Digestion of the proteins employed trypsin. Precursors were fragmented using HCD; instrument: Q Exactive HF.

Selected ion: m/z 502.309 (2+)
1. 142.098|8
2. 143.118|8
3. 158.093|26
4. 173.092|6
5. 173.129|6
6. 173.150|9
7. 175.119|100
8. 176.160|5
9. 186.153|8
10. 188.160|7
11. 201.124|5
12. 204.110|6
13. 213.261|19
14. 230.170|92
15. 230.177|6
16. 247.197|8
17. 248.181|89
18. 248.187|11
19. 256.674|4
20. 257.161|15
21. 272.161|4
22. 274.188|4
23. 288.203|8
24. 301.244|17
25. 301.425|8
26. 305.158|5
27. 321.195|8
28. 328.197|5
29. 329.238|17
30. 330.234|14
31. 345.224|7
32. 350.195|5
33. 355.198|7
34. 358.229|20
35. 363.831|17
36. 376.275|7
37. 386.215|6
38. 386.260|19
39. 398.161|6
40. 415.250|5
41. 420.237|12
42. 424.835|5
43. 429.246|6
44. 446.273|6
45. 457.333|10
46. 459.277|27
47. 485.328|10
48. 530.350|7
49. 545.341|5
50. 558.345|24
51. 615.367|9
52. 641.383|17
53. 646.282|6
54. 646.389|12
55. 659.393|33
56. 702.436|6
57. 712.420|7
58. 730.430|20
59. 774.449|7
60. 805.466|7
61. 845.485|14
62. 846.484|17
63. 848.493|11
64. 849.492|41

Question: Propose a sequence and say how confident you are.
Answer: [TMT6plex]-QTVTAVR (prob. 0.99)

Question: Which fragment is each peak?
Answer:
y_1: 175.119
y_2: 274.188
y_3: 345.224
y_4: 446.273
y_5: 545.341
y_6: 646.389
b_1: 358.229
b_2: 459.277
b_3: 558.345
b_4: 659.393
b_5: 730.430
y_1-NH3: 158.093
y_2-NH3: 257.161
y_3-NH3: 328.197
y_4-NH3: 429.246
b_4-H2O: 641.383
b_5-H2O: 712.420
a_1: 330.234
a_3: 530.350
a_5: 702.436
internal VTA: 272.161
cleaved tag: 230.170

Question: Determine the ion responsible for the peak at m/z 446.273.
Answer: m/z 446.273 = y_4; the last 4 residues (TAVR), charge 1+.

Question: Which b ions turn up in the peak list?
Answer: b1, b2, b3, b4 and b5.

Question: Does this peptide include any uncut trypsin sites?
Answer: There are none.